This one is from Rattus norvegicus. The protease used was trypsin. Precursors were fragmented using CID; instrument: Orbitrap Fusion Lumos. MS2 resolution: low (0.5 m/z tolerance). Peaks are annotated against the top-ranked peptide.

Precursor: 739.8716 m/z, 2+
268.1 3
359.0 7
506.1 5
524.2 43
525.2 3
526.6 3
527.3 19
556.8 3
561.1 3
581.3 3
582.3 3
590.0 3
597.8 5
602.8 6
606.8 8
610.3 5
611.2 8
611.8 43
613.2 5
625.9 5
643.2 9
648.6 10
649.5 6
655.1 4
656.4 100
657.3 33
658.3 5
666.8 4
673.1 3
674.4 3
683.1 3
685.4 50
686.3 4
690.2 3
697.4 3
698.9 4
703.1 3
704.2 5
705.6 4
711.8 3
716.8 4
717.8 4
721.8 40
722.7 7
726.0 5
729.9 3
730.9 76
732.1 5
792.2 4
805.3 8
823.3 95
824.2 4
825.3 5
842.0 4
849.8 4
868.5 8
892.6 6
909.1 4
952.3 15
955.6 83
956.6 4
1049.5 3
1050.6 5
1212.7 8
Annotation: 506.1 y4-H2O | 524.2 y4 | 525.2 y4 M+1 | 527.3 b3 | 611.2 y5 | 656.4 b4 | 657.3 b4 M+1 | 730.9 prec-H2O^2+ | 805.3 y7-H2O | 823.3 y7 | 824.2 y7 M+1 | 868.5 b6 | 952.3 y8 | 955.6 b7 | 956.6 b7 M+1 | 1212.7 b9
Putative IDs:
* (tmt)-LALEPDSPC(cam)TF	99%
PTMs: a TMT 6/10/11-plex tag on the N-terminus and carbamidomethylation on C9
Molecular formula: C63[13C]4H104N13[15N]O21S
Mass error: -2.7 ppm
Matched intensity: 60%
Specificity: one end was not made by the enzyme